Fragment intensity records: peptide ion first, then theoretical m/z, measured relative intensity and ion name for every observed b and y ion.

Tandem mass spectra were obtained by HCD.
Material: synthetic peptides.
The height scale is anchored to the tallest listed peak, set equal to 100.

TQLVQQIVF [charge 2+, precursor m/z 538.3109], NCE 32
[166.086, 100] = y1;
[230.114, 21] = b2;
[265.155, 26] = y2;
[343.198, 33] = b3;
[442.266, 35] = b4;
[570.325, 24] = b5;
[698.383, 61] = b6;
[811.467, 21] = b7

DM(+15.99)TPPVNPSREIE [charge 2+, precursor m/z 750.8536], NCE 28
[148.060, 2] = y1;
[261.145, 2] = y2;
[263.070, 19] = b2;
[364.117, 11] = b3;
[390.187, 1] = y3;
[461.170, 1] = b4;
[520.772, 4] = y9++;
[546.288, 2] = y4;
[556.264, 1] = b10++;
[569.299, 100] = y10++;
[619.822, 5] = y11++;
[620.785, 3] = b11++;
[633.320, 1] = y5;
[657.291, 2] = b6;
[677.327, 1] = b12++;
[730.373, 18] = y6;
[771.334, 2] = b7;
[844.416, 13] = y7;
[943.484, 2] = y8;
[1040.537, 12] = y9;
[1111.520, 1] = b10;
[1137.590, 19] = y10;
[1238.638, 4] = y11;
[1240.563, 2] = b11

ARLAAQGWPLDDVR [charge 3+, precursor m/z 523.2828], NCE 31
[175.119, 4] = y1;
[242.156, 1] = b5++;
[274.187, 29] = y2;
[306.185, 2] = b6++;
[334.696, 3] = b7++;
[341.230, 1] = b3;
[357.693, 35] = y6++;
[389.214, 5] = y3;
[412.267, 4] = b4;
[427.735, 5] = b8++;
[450.732, 1] = y7++;
[476.262, 1] = b9++;
[483.304, 8] = b5;
[504.241, 10] = y4;
[611.362, 16] = b6;
[617.325, 13] = y5;
[668.384, 64] = b7;
[697.365, 2] = b13++;
[714.378, 100] = y6;
[854.463, 19] = b8;
[900.457, 1] = y7;
[957.479, 3] = y8

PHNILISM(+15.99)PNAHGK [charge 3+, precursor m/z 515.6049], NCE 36
[147.113, 28] = y1;
[204.134, 15] = y2;
[235.119, 46] = b2;
[288.169, 3] = b5++;
[312.167, 15] = y6++;
[341.193, 23] = y3;
[349.162, 29] = b3;
[412.230, 12] = y4;
[462.246, 60] = b4;
[526.273, 12] = y5;
[575.330, 45] = b5;
[623.326, 100] = y6;
[688.414, 11] = b6;
[857.393, 12] = y8

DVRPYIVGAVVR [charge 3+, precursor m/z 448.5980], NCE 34
[175.119, 15] = y1;
[187.132, 1] = y3++;
[215.103, 2] = b2;
[274.187, 8] = y2;
[300.695, 2] = y6++;
[371.204, 10] = b3;
[372.706, 1] = b6++;
[373.256, 13] = y3;
[444.293, 12] = y4;
[468.257, 2] = b4;
[487.295, 1] = y9++;
[501.314, 100] = y5;
[565.346, 3] = y10++;
[600.383, 30] = y6;
[631.320, 50] = b5;
[713.467, 1] = y7;
[744.404, 47] = b6;
[843.472, 2] = b7;
[900.494, 2] = b8;
[971.531, 1] = b9

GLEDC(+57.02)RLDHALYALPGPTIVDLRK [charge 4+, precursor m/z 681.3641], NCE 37
[147.113, 3] = y1;
[171.113, 15] = b2;
[208.653, 1] = y3++;
[282.180, 1] = y7+++;
[303.214, 2] = y2;
[315.700, 4] = y5++;
[372.242, 2] = y6++;
[416.298, 73] = y3;
[471.293, 15] = y8++;
[499.803, 5] = y9++;
[531.325, 28] = y4;
[548.330, 12] = y10++;
[548.746, 50] = b9++;
[584.264, 100] = b10++;
[604.872, 1] = y11++;
[630.393, 44] = y5;
[640.806, 78] = b11++;
[722.338, 60] = b12++;
[743.477, 29] = y6;
[757.856, 74] = b13++;
[814.398, 13] = b14++;
[844.525, 25] = y7;
[891.436, 4] = b16++;
[941.578, 13] = y8;
[959.425, 15] = b8;
[998.599, 21] = y9;
[1095.652, 17] = y10;
[1167.521, 2] = b10;
[1280.605, 3] = b11;
[1514.706, 2] = b13;
[1627.790, 4] = b14

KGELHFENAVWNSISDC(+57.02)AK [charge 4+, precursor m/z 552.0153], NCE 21
[147.113, 1] = y1;
[218.150, 1] = y2;
[283.158, 1] = b5++;
[290.623, 2] = y5++;
[315.166, 1] = b3;
[347.165, 5] = y6++;
[375.861, 1] = b10+++;
[378.181, 3] = y3;
[390.681, 2] = y7++;
[421.214, 1] = b7++;
[437.888, 6] = b11+++;
[447.703, 3] = y8++;
[475.902, 4] = b12+++;
[478.235, 2] = b8++;
[493.208, 7] = y4;
[504.913, 24] = b13+++;
[513.754, 27] = b9++;
[540.743, 3] = y9++;
[563.288, 58] = b10++;
[565.309, 1] = b5;
[571.618, 2] = b15+++;
[580.240, 100] = y5;
[656.328, 21] = b11++;
[686.983, 1] = b18+++;
[693.324, 21] = y6;
[713.349, 19] = b12++;
[756.865, 32] = b13++;
[780.356, 15] = y7;
[813.407, 1] = b14++;
[894.399, 5] = y8;
[1026.500, 2] = b9;
[1080.478, 1] = y9;
[1125.569, 4] = b10

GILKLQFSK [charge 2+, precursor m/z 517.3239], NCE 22
[147.113, 15] = y1;
[171.113, 25] = b2;
[234.145, 15] = y2;
[284.197, 18] = b3;
[375.729, 11] = y6++;
[381.213, 14] = y3;
[412.292, 4] = b4;
[432.271, 100] = y7++;
[444.271, 3] = b8++;
[509.272, 16] = y4;
[525.376, 11] = b5;
[622.356, 55] = y5;
[653.434, 12] = b6;
[750.451, 44] = y6;
[800.503, 15] = b7;
[863.535, 40] = y7;
[887.535, 15] = b8

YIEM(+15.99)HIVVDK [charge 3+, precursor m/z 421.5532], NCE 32
[147.113, 85] = y1;
[262.140, 100] = y2;
[277.155, 14] = b2;
[355.713, 45] = y6++;
[361.208, 51] = y3;
[429.231, 27] = y7++;
[460.277, 73] = y4;
[493.752, 22] = y8++;
[550.294, 27] = y9++;
[573.361, 47] = y5;
[690.292, 8] = b5;
[710.420, 43] = y6;
[857.455, 9] = y7;
[986.498, 5] = y8